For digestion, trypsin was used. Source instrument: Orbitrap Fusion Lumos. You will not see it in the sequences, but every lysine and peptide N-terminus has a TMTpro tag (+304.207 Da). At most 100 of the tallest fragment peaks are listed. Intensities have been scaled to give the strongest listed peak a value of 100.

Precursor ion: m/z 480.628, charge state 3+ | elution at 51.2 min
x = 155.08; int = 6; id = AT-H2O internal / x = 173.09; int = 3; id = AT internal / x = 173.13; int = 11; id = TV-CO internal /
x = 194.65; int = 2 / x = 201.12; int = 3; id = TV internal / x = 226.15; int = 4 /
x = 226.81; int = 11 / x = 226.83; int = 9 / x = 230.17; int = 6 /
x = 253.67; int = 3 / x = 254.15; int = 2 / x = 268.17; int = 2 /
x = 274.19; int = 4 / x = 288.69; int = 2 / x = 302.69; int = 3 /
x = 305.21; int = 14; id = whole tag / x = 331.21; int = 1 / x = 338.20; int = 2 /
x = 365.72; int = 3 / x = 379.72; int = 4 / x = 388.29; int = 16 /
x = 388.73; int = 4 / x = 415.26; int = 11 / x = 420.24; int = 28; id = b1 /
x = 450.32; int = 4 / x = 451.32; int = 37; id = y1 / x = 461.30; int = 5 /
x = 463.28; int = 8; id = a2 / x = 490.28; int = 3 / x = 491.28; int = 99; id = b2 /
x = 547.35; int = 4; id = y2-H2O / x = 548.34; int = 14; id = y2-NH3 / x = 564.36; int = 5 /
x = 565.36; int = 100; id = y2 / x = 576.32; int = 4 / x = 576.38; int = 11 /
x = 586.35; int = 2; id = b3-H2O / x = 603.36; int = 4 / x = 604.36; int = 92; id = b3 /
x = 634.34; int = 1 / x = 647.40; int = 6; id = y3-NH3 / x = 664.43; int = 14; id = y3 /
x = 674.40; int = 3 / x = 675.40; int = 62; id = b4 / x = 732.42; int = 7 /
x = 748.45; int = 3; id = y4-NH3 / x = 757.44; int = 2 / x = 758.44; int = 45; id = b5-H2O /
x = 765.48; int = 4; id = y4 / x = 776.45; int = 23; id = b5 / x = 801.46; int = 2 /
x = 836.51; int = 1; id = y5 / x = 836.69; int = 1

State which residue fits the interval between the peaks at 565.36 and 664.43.
The spacing comes out at 99.07. That corresponds to valine (V), residue mass 99.07.

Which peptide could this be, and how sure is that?
DAIATVNK - 99%

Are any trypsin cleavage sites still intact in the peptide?
Zero missed sites.

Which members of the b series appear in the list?
b1, b2, b3, b4 and b5.

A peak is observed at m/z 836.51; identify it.
The ion at m/z 836.51 is y5, corresponding to the last 5 residues (ATVNK), charge 1+.